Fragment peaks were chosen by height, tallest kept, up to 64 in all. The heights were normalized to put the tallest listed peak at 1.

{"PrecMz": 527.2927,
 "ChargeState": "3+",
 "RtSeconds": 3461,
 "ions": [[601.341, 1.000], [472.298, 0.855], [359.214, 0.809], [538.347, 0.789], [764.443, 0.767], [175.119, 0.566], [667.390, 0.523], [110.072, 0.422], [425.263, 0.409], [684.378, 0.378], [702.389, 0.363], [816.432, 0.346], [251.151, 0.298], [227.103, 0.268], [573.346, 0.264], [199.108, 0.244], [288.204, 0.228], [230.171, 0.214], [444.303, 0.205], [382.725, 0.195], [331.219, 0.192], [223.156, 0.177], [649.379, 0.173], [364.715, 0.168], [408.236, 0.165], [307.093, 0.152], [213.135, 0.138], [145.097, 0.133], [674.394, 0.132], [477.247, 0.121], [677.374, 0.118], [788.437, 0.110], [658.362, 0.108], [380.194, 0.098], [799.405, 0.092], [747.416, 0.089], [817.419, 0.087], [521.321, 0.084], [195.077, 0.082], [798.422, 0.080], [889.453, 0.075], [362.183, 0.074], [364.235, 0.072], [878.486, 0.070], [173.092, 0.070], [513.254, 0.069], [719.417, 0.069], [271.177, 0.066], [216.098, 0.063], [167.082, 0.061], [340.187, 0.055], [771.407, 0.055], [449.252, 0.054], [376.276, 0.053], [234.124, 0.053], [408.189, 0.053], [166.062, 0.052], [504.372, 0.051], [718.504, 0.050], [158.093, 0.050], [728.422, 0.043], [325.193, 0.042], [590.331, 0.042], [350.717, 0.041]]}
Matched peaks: [(175.12, "y1 +R"), (288.20, "y2 +I"), (425.26, "y3 +H"), (213.14, "y3^2"), (538.35, "y4 +L"), (667.39, "y5 +E"), (764.44, "y6 +P"), (382.73, "y6^2"), (878.49, "y7 +N"), (359.21, "b1 +(tmt)-E"), (472.30, "b2 +L"), (601.34, "b3 +E"), (702.39, "b4 +T"), (816.43, "b5 +N"), (158.09, "y1-NH3"), (271.18, "y2-NH3"), (408.24, "y3-NH3"), (521.32, "y4-NH3"), (649.38, "y5-H2O"), (325.19, "y5-H2O^2"), (747.42, "y6-NH3"), (684.38, "b4-H2O"), (798.42, "b5-H2O"), (799.41, "b5-NH3"), (331.22, "a1"), (444.30, "a2"), (573.35, "a3"), (674.39, "a4"), (788.44, "a5"), (199.11, "int PE-CO"), (216.10, "int TN"), (223.16, "int LH-CO"), (227.10, "int PE"), (251.15, "int LH"), (340.19, "int PEL"), (362.18, "int ELH-H2O"), (364.24, "int LHI"), (380.19, "int ELH"), (477.25, "int PELH"), (590.33, "int PELHI"), (110.07, "imm(H)"), (230.17, "tag ion")]
Sequence: (tmt)-ELETNPELHIR
Reliability: secure
Modified residues: a TMT 6/10/11-plex tag on the N-terminus | Precursor error: -0.4 ppm | Intensity explained: 87%

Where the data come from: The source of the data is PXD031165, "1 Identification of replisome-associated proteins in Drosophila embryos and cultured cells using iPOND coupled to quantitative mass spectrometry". Biological source: Drosophila melanogaster. Sample conditions: extract: iPOND streptavidin pull-down of EdU-labelled nascent chromatin; multiplexed conditions: EdU pulse and thymidine chase replicates. Enzyme: trypsin. Ion dissociation was performed by HCD.